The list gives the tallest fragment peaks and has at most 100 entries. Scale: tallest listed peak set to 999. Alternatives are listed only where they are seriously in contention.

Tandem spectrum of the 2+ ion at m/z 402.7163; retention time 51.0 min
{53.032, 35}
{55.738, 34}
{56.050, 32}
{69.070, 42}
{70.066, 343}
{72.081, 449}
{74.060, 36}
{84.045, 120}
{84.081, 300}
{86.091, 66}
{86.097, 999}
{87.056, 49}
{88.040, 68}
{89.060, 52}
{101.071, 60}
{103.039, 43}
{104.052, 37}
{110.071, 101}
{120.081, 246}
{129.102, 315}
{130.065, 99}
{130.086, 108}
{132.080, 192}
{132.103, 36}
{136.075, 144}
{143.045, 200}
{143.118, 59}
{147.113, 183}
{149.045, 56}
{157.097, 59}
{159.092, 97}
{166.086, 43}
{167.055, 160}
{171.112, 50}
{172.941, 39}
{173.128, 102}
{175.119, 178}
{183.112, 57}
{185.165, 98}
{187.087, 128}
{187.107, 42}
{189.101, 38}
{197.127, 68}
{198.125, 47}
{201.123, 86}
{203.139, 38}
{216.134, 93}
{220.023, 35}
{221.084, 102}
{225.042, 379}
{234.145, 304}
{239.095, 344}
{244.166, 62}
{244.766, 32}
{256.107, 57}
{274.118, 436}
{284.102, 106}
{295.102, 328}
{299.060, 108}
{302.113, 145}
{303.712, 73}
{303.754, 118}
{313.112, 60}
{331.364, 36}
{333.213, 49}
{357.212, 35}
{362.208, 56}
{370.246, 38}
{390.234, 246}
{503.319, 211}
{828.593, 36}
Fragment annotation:
147.113  y1+ +K
234.145  y2+ +S
333.213  y3+ +V
390.234  y4+ +G
503.319  y5+ +L
302.113  b2+ +DW
129.102  y1-H2O+
130.086  y1-NH3+
216.134  y2-H2O+
187.107  y4-NH3++
284.102  b2-H2O+
88.040  a1+
274.118  a2+
357.212  int. LGVS
72.081  V immonium
84.081  K-NH3 immonium
86.097  L/I immonium
159.092  W immonium
Sequences that fit:
1. DWLGVSK (98%)
Modifications: none
Precursor mass error: +0.4 ppm
Protein: Uracil-DNA glycosylase (Udg4) (R53137_KAKDMLNK_00107, A0ABM9MLZ1)
Position in protein: 61-67
Species: Fructobacillus tropaeoli
Order not shown by the fragments: D1-W2

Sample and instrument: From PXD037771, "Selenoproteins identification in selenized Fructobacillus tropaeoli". The material is from Fructobacillus tropaeoli. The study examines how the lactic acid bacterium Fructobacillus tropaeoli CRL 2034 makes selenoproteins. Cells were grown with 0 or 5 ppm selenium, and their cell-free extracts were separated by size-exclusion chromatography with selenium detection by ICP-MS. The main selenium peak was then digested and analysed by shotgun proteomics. Experimental condition: strain: CRL 2034; material: cell-free extract; medium: MRSf; time: 24 h growth; extract: size-exclusion chromatography selenium peak fraction, trypsin digest. Protease for the digest: trypsin. The measurements used Q Exactive HF as the mass spectrometer and HCD for fragmentation.